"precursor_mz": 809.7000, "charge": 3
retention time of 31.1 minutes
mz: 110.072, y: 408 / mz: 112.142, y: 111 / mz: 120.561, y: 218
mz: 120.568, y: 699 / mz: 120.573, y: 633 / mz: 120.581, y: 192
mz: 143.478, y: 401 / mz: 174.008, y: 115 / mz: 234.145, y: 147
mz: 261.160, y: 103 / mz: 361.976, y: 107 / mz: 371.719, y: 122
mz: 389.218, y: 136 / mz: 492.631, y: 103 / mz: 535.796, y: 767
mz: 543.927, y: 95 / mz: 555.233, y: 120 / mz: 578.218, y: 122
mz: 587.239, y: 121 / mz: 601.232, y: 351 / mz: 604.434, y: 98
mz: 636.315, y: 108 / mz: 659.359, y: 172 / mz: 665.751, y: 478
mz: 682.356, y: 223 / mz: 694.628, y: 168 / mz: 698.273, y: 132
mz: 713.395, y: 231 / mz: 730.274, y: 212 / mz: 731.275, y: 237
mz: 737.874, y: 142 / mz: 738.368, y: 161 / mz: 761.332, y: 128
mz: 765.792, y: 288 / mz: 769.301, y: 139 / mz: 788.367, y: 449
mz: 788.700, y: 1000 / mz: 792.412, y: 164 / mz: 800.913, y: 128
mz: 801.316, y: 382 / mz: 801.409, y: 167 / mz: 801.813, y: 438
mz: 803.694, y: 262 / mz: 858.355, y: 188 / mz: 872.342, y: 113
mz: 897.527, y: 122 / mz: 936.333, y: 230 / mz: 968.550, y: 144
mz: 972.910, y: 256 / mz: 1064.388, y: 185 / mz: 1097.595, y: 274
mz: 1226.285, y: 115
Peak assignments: y_2 +SK 234.145, y_7 713.395, y_9 +AL 897.527, y_10 +A 968.550, y_11 +E 1097.595, y_13++ +HE 682.356, b_7 936.333, b_8 +Q 1064.388, b_9++ +H 601.232, b_10++ +E 665.751, b_11++ +E 730.274, b_12++ +A 765.792, b_13++ +A 801.316, y_14-NH3++ 737.874, b_7-CH4SO 872.342, precursor-CH4SO+++ 788.367, precursor-H2O+++ 803.694, Imm-H 110.072, precursor-CH4SO+++ iso1 788.700, b_13++ iso1 801.813
Top candidate: (+57.02)-M(+15.99)EESRDDQHEEAALSAAHLSK
Estimated probability: 10%
Alternative assignments: M(+15.99)E(+57.02)ESRDDQHEEAALSAAHLSK, probability 10%; M(+15.99)EESRD(+57.02)DQHEEAALSAAHLSK, probability 5%; M(+15.99)EESRDD(+57.02)QHEEAALSAAHLSK, probability 5%
Precursor neutral mass: 2426.078 Da

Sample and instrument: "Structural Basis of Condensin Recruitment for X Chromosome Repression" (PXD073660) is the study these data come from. Sample from Caenorhabditis elegans. Conditions of this sample: treatment: BS3 cross-linking; dose: 0.5 mM BS3; extract: in-gel trypsin digest of cross-linked bands. Proteolytic enzyme: trypsin. The peptides were measured on Orbitrap Ascend.